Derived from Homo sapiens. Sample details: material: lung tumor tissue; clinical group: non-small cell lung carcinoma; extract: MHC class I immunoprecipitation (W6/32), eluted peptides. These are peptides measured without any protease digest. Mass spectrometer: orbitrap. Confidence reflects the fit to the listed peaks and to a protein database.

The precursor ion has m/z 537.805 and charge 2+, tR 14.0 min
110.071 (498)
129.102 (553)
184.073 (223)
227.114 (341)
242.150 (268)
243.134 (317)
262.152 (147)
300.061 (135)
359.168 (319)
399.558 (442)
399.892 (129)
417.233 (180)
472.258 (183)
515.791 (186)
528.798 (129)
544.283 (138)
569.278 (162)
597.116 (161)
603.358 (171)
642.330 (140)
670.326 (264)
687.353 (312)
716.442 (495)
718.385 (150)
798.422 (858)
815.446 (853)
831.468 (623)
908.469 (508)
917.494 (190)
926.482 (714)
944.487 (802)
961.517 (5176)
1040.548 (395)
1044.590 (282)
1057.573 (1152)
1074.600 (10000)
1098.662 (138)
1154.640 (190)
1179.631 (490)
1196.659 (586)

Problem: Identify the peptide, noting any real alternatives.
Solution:
- SRDARTKQL, very high, 99%

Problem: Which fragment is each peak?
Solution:
mz,ion
1074.600,parent
798.422,b(7)-NH3
815.446,b(7)
926.482,b(8)-NH3
831.468,y(7)
716.442,y(6)
227.114,b(2)-NH3
359.168,b(3)
243.134,y(2)-NH3
687.353,b(6)
242.150,y(2)-H2O
670.326,b(6)-NH3
472.258,b(8)²⁺
569.278,b(5)-NH3
528.798,parent-H2O²⁺

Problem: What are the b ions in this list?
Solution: b3, b6, b7 and b8.

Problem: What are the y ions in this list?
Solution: y6 and y7.